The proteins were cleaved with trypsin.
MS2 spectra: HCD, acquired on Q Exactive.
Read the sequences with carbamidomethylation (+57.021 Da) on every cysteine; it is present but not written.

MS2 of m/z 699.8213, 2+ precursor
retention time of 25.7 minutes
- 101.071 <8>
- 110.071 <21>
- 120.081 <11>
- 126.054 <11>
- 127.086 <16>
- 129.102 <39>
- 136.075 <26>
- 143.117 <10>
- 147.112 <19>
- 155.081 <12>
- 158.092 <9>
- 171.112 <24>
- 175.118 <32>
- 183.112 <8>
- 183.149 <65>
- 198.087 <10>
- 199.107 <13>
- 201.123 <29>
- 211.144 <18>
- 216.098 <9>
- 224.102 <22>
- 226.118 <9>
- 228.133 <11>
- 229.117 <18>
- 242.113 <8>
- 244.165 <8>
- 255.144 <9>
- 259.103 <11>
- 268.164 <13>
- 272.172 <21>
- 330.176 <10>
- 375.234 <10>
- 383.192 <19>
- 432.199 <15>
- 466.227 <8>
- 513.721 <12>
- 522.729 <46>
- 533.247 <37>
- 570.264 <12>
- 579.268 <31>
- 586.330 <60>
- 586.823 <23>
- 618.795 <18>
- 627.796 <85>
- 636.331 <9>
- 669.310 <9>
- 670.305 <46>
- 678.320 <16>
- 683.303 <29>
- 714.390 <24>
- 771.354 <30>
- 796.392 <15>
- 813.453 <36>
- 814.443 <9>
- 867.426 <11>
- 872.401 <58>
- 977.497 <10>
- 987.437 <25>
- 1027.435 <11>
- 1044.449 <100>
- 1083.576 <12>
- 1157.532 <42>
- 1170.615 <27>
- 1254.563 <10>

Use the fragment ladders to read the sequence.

The precursor's neutral mass is 1397.628 Da, given m/z 699.8213 and charge 2+.

y ions, from the C-terminus, starting at water plus a proton (19.018):
y1 175.118: +156.100 = R
y2 272.172: +97.054 = P
y3 432.199: +160.027 = C(+57.02)
y4 533.247: +101.048 = T
y5 670.305: +137.058 = H
y6 771.354: +101.049 = T
y7 872.401: +101.047 = T
y8 987.437: +115.036 = D
y9 1044.449: +57.012 = G
y10 1157.532: +113.083 = L/I
Delta mass, final y ion to intact peptide (MH+): 241.10 = an unassigned stretch

The steps fix <gap 241.10>LGDTTHTCPR, where a mass stands for residues that they leave open. Any L could be I.

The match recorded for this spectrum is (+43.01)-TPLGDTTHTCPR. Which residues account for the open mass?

- (+43.01)-TP: calculated 241.106, observed 241.10
Whole peptide: calculated 1397.636 Da, measured 1397.628.

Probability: 90%
Interpreted peaks: 110.071 (H immonium) | 143.117 (int(LG-CO)) | 158.092 (y1-NH3+) | 171.112 (int(LG)) | 175.118 (y1+) | 183.149 (int(PL-CO)) | 211.144 (int(PL)) | 224.102 (b2-H2O+) | 242.113 (b2+) | 255.144 (y2-NH3+) | 268.164 (int(PLG)) | 272.172 (y2+) | 383.192 (int(PLGD)) | 432.199 (y3+) | 513.721 (y9-H2O++) | 522.729 (y9++) | 533.247 (y4+) | 570.264 (y10-H2O++) | 579.268 (y10++) | 618.795 (y11-H2O++) | 627.796 (y11++) | 670.305 (y5+) | 771.354 (y6+) | 872.401 (y7+) | 987.437 (y8+) | 1044.449 (y9+) | 1157.532 (y10+)